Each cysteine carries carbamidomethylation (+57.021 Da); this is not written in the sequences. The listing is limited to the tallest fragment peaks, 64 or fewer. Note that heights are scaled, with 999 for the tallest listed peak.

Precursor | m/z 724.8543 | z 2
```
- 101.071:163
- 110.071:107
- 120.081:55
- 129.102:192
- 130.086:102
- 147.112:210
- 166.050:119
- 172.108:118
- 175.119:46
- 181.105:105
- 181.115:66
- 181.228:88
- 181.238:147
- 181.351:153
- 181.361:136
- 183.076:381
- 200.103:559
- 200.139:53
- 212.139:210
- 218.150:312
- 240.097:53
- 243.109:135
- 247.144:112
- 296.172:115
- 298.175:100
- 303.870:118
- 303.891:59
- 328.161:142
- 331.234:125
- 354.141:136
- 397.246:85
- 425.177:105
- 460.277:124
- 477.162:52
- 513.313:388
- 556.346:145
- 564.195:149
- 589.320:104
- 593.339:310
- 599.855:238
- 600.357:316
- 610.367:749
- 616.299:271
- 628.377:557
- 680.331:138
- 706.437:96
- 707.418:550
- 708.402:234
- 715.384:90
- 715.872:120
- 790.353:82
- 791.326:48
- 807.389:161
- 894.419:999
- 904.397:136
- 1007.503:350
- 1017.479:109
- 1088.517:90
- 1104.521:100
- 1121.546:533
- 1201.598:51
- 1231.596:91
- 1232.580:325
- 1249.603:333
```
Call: AQQNLSW[Dioxidation]EEIAK (highly likely, 90%)
Formula: C62H97N17O23
Explained intensity: 50%
Residues the ladder does not order: A1-Q2
Fragment annotation:
894.42,y7
200.10,b2
1121.55,y9
183.08,b2-NH3
1007.50,y8
1249.60,y10
1232.58,y10-NH3
218.15,y2
616.30,y10-H2O 2+
147.11,y1
129.10,y1-H2O
101.07,imm Q
807.39,y6
564.20,internal SW[Dioxidation]EE
328.16,b3
680.33,y11-H2O 2+
243.11,internal QN
331.23,y3
460.28,y4
172.11,a2
425.18,b4-NH3
589.32,y5
130.09,y1-NH3
1104.52,y9-NH3
1231.60,y10-H2O
200.14,y2-H2O
477.16,internal W[Dioxidation]EE

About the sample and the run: Source organism: Homo sapiens. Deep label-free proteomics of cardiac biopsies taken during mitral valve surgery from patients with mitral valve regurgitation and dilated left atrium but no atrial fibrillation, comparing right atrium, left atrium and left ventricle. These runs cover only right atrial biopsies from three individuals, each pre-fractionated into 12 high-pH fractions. Sample details: material: right atrium biopsy; clinical group: mitral valve regurgitation; fraction: 6. The proteins underwent trypsin digestion. Fragmentation was carried out by HCD, with Q Exactive as the instrument.